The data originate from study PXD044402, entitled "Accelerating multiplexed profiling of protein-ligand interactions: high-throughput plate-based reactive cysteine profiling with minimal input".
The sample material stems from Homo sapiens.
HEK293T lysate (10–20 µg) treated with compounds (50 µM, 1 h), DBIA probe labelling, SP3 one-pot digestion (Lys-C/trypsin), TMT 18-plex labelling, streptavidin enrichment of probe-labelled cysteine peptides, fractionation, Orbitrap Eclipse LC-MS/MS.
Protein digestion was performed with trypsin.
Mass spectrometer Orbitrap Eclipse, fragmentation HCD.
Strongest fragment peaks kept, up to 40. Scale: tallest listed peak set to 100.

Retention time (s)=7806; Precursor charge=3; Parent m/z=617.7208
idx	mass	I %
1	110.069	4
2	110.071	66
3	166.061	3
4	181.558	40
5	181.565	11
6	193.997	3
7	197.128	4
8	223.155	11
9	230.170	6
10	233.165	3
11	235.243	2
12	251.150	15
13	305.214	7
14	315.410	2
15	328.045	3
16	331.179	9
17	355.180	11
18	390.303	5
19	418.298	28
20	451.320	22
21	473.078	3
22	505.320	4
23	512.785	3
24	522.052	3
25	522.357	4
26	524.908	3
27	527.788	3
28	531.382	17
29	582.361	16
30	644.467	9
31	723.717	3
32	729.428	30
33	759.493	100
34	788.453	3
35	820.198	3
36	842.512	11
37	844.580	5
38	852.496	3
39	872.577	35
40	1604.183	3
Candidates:
* (+304.21)-ILLDIHIFMK(+304.21): 0.99
PTMs: a TMTpro tag on the N-terminus and a TMTpro tag on K10
Elemental formula: C76[13C]14H149N15[15N]4O19S
Precursor mass error: +3.1 ppm
Protein match: Cytoskeleton-associated protein 5 (CKAP5, Q14008)
Order not shown by the fragments: none
Identified fragments:
| m/z | ion |
|---|---|
| 451.320 | y1 |
| 582.361 | y2 |
| 729.428 | y3 |
| 842.512 | y4 |
| 418.298 | b1 |
| 531.382 | b2 |
| 644.467 | b3 |
| 759.493 | b4 |
| 872.577 | b5 |
| 505.320 | b6^2 |
| 390.303 | a1 |
| 844.580 | a5 |
| 223.155 | internal IH-CO |
| 251.150 | internal IH |
| 110.071 | Imm-H |
| 305.214 | whole tag |